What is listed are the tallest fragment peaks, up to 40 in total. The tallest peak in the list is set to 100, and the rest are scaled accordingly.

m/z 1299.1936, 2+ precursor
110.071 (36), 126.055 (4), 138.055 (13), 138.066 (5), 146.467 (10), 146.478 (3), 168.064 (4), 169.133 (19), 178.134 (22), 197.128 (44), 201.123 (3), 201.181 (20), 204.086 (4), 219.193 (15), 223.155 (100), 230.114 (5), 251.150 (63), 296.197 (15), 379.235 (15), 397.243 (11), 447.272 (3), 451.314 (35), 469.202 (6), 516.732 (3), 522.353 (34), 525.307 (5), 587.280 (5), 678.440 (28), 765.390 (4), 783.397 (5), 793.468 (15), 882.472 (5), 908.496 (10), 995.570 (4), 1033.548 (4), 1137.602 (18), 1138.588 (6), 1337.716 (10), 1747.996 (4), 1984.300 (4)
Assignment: HIPVVTQGSNVQSLTQDDGVAK[iTRAQ8plex]
Posterior probability: 90%
Formula: C104[13C]7H185N32[15N]O38
Backbone bonds with an ion: 10 of 21
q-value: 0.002
Source protein: Complement C3 (C3, Q2UVX4)
Location: 385-406
Species: Bos taurus
Order not shown by the fragments: H1-I2, P3-V4, V5-N10, V11-Q12, S13-L14, T15-Q16, G19-V20
Ions assigned: 451.314 y1, 522.353 y2, 678.440 y4, 793.468 y5, 908.496 y6, 1137.602 y8, 1337.716 y10, 251.150 b2, 447.272 b4, 1033.548 b10, 223.155 a2, 169.133 int(PV-CO), 197.128 int(PV), 201.123 int(VT), 230.114 int(TQ), 296.197 int(PVV), 397.243 int(PVVT), 110.071 H immonium

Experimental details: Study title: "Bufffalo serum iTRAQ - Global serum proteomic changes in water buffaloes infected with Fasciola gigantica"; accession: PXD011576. The sample originates from Bos taurus. Sample conditions: material: serum; extract: abundant protein depletion (ProteoMiner), tryptic peptides. Proteins were proteolysed with trypsin. Mass spectrometer LTQ Orbitrap, fragmentation HCD.